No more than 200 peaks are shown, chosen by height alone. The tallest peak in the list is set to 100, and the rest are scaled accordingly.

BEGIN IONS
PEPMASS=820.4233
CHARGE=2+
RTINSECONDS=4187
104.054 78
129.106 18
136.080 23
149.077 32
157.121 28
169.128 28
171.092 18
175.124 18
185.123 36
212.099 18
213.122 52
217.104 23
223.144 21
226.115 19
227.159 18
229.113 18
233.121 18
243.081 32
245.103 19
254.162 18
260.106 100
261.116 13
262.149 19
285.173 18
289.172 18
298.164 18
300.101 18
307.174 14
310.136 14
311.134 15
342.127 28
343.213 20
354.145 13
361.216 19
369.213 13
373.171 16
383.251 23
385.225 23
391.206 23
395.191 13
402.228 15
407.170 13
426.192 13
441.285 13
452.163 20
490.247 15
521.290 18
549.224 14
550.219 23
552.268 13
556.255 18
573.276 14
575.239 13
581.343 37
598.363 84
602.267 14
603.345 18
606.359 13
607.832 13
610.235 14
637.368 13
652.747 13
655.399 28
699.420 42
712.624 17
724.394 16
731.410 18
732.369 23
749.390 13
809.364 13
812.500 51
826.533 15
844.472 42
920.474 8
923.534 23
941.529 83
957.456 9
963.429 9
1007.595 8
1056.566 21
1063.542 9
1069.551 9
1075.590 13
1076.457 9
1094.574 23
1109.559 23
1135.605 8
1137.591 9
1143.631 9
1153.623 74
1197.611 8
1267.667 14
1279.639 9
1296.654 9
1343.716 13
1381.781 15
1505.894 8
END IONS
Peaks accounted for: 104.05 -> immonium M, 243.08 -> b2-NH3, 260.11 -> b2, 342.13 -> internal PDE, 385.23 -> y3-NH3, 581.34 -> y5-NH3, 598.36 -> y5, 699.42 -> y6, 812.50 -> y7, 923.53 -> y8-H2O, 941.53 -> y8, 1056.57 -> y9, 1135.61 -> y10-H2O, 1153.62 -> y10, 1267.67 -> y11
Candidate: MQLNPDEITPVLNR
Est. probability: 0.99
PTMs: none
Chemical formula: C70H118N20O23S
Mass error: -4.8 ppm
Intensity explained: 33%
Backbone bonds with an ion: 8 of 13
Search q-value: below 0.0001
Source protein: Cytoplasmic protein (cgR_0075, A0AB72V770)
Location: 1-14
Order taken from the database: M1-Q2, P10-R14

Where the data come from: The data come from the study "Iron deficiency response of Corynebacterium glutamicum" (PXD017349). The analysed material came from Corynebacterium glutamicum ATCC 13032. enzyme=trypsin. Instrument = TripleTOF 6600.